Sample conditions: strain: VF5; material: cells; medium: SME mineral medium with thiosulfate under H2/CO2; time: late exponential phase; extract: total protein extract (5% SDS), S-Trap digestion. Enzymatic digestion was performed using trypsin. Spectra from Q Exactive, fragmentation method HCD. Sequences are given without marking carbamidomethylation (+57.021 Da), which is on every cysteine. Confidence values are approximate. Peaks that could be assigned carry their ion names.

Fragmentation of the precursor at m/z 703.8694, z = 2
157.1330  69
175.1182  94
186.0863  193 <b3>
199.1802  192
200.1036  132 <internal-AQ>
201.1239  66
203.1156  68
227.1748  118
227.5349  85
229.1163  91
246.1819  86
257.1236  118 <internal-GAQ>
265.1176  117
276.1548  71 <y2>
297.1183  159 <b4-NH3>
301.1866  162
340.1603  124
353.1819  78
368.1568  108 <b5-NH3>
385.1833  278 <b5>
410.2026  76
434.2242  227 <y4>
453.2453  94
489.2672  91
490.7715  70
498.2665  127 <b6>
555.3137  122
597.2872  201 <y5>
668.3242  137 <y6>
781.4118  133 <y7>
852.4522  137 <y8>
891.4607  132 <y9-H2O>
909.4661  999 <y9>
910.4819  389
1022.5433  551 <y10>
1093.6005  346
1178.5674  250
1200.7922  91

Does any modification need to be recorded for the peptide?
None to report.

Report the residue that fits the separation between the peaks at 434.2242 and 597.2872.
The step is 163.0630; tyrosine (Y) has residue mass 163.0633 and matches it.

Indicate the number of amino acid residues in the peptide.
15 residues.

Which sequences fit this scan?
GGAQAIGALAYGTEK
Confidence: 99%
Also possible: none

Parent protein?
Histidinol dehydrogenase (hisD, O66976), residues 184 to 198.

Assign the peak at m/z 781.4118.
m/z 781.4118 is labelled y7, which refers to the last 7 residues (LAYGTEK), charge 1+.

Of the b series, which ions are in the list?
b3, b5 and b6.

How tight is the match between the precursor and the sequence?
Calc. m/z 703.8673, error +2.9 ppm.